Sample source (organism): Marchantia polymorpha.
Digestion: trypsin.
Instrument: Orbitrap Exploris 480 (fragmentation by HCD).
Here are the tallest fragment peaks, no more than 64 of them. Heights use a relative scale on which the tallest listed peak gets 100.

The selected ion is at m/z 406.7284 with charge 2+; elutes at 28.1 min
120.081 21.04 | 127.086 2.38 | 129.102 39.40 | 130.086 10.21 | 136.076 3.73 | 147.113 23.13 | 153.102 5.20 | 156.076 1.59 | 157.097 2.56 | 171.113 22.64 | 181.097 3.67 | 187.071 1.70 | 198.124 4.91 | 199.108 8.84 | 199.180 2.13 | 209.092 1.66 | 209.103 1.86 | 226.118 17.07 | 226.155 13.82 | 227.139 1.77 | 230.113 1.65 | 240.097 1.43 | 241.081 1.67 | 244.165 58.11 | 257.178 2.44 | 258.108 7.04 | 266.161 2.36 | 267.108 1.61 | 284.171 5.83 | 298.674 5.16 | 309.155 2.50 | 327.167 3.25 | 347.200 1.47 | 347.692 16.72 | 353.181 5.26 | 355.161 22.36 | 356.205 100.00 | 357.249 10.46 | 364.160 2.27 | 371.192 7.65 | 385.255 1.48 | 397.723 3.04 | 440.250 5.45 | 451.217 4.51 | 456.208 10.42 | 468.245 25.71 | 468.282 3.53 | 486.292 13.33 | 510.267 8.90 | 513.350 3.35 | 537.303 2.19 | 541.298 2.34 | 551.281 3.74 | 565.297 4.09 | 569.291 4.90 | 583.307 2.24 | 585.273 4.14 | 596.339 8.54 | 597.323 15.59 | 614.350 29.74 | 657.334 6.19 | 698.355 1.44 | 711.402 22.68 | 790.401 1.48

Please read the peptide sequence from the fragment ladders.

The precursor has m/z 406.7284 and charge 2+, which gives a neutral mass of 811.442 Da.

The y ions, taken from the C-terminus, build up from water plus a proton (19.018):
y1 147.113: +128.095 = K
y2 244.165: +97.052 = P
y3 357.249: +113.084 = L/I
y4 486.292: +129.043 = E
y5 614.350: +128.058 = Q
y6 711.402: +97.052 = P
Last y ion to MH+: 101.05 = T

The b-ion series, read from the N-terminus, with a start of 1.007 (one proton):
b2 199.108: +198.101 = a gap that could be P + T
b3 327.167: +128.059 = Q
b4 456.208: +129.041 = E
b5 569.291: +113.083 = L/I
From the end of the b ladder to the whole peptide (MH+, less water): 225.15 = a gap that could be K + P

matched_peptide = TPQELPK; calculated_mass = 811.444 Da. Note that the steps do not separate L from I.

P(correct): 99%
Matched peaks: 147.113 [y(1)] | 244.165 [y(2)] | 357.249 [y(3)] | 486.292 [y(4)] | 614.350 [y(5)] | 711.402 [y(6)] | 356.205 [y(6) 2+] | 199.108 [b(2)] | 327.167 [b(3)] | 456.208 [b(4)] | 569.291 [b(5)] | 129.102 [y(1)-H2O] | 130.086 [y(1)-NH3] | 226.155 [y(2)-H2O] | 227.139 [y(2)-NH3] | 468.282 [y(4)-H2O] | 596.339 [y(5)-H2O] | 597.323 [y(5)-NH3] | 298.674 [y(5)-H2O 2+] | 347.200 [y(6)-H2O 2+] | 347.692 [y(6)-NH3 2+] | 181.097 [b(2)-H2O] | 309.155 [b(3)-H2O] | 551.281 [b(5)-H2O] | 171.113 [a(2)] | 541.298 [a(5)] | 397.723 [precursor-H2O 2+] | 198.124 [int. PQ-CO] | 226.118 [int. PQ] | 230.113 [int. QE-CO] | 240.097 [int. QE-H2O] | 258.108 [int. QE] | 353.181 [int. QEL-H2O] | 355.161 [int. PQE] | 371.192 [int. QEL] | 468.245 [int. PQEL] | 565.297 [int. PQELP]